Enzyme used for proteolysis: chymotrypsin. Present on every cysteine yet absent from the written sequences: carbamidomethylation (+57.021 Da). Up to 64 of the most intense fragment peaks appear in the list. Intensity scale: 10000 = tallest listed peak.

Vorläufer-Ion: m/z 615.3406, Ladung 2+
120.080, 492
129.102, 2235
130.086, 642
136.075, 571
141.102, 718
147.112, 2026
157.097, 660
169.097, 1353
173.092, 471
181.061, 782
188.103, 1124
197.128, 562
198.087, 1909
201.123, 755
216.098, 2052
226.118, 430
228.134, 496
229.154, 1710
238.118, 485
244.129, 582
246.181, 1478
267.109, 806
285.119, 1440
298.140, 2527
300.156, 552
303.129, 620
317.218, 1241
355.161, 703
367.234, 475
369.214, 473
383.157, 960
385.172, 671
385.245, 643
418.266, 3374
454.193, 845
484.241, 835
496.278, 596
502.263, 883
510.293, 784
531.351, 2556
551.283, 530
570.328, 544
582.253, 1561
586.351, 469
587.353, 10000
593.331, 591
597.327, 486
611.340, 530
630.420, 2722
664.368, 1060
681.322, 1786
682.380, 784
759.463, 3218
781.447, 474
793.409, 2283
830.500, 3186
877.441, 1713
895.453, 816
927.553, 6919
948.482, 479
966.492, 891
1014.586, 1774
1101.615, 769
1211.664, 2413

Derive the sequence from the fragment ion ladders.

The precursor m/z of 615.3406 at charge 2+ translates to a neutral mass of 1228.667 Da.

Reading from the C-terminal end, the y series starts at water plus a proton (19.018):
y1 147.112: +128.094 = K
y2 246.181: +99.069 = V
y3 317.218: +71.037 = A
y4 418.266: +101.048 = T
y5 531.351: +113.085 = L/I
y6 630.420: +99.069 = V
y7 759.463: +129.043 = E
y8 830.500: +71.037 = A
y9 927.553: +97.053 = P
y10 1014.586: +87.033 = S
y11 1101.615: +87.029 = S
Last y ion to whole peptide (MH+): 128.06 = Q

Reading from the N-terminal end, the b series starts at a proton (1.007):
b2 216.098: +215.091 = possibly N + T, or Q + S
b3 303.129: +87.031 = S

Result: QSSPAEVITAVK, 1228.666 Da (calculated). The ladders do not distinguish L from I.

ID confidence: very strong, 99%
Fragment matches: 147.11 [y1], 246.18 [y2], 317.22 [y3], 418.27 [y4], 531.35 [y5], 630.42 [y6], 759.46 [y7], 830.50 [y8], 927.55 [y9], 1014.59 [y10], 1101.62 [y11], 216.10 [b2], 303.13 [b3], 129.10 [y1-H2O], 130.09 [y1-NH3], 229.15 [y2-NH3], 198.09 [b2-H2O], 285.12 [b3-H2O], 383.16 [b4-NH3], 454.19 [b5-NH3], 582.25 [b6-H2O], 681.32 [b7-H2O], 895.45 [b9-H2O], 966.49 [b10-H2O], 188.10 [a2], 141.10 [PA-CO internal], 169.10 [PA internal], 173.09 [TA internal], 298.14 [PAE internal], 300.16 [AEV internal], 385.17 [SPAE internal], 385.25 [VITA internal], 510.29 [PAEVI internal], 611.34 [PAEVIT internal]